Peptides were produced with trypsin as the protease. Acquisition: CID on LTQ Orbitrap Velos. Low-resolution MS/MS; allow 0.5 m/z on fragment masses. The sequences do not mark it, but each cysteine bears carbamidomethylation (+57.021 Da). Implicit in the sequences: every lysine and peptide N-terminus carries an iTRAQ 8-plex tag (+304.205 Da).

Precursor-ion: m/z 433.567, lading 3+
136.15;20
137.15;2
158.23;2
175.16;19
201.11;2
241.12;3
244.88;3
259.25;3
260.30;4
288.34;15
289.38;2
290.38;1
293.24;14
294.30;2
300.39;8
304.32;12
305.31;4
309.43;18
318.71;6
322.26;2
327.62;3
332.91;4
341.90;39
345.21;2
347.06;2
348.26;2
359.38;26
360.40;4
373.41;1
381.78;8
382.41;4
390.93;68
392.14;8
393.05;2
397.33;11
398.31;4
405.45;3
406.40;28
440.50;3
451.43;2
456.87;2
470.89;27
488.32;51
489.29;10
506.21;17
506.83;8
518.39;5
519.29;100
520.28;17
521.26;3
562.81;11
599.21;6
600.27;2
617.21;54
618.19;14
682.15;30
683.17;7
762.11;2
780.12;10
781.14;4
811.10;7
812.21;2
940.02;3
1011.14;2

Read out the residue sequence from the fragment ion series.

Precursor m/z 433.567, charge 3+, neutral mass 1297.679 Da.

The y ladder begins at 19.018 (water plus a proton) and is read from the C-terminus:
y1 175.16: +156.14 = R
y2 288.34: +113.18 = L/I
y3 359.38: +71.04 = A
y4 488.32: +128.94 = E
y5 617.21: +128.89 = E
Step from the final y ion to the whole peptide (MH+): 681.48 = a gap, not read here

b-ion ladder, read starting at the N-terminus, from a single proton (1.007):
b2 519.29: +518.28 = a gap that could be D + V, or L/I + T, after taking off the terminal +304.21
b3 682.15: +162.86 = Y

From these steps alone: (518.28 Da)YEEALR. Each L may be isoleucine.

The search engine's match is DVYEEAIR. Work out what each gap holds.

518.28 Da is [iTRAQ8plex]-DV, whose residues add up to 518.301.
Total: 1297.682 Da calculated, 1297.679 Da from the precursor.

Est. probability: 0.99
Interpreted peaks: 175.16 is y1 | 288.34 is y2 | 359.38 is y3 | 488.32 is y4 | 244.88 is y4++ | 617.21 is y5 | 309.43 is y5++ | 390.93 is y6++ | 440.50 is y7++ | 519.29 is b2 | 682.15 is b3 | 341.90 is b3++ | 406.40 is b4++ | 470.89 is b5++ | 506.21 is b6++ | 562.81 is b7++ | 381.78 is y6-H2O++ | 397.33 is b4-H2O++ | 136.15 is immonium Y | 360.40 is y3 isotope | 489.29 is y4 isotope | 520.28 is b2 isotope | 618.19 is y5 isotope | 683.17 is b3 isotope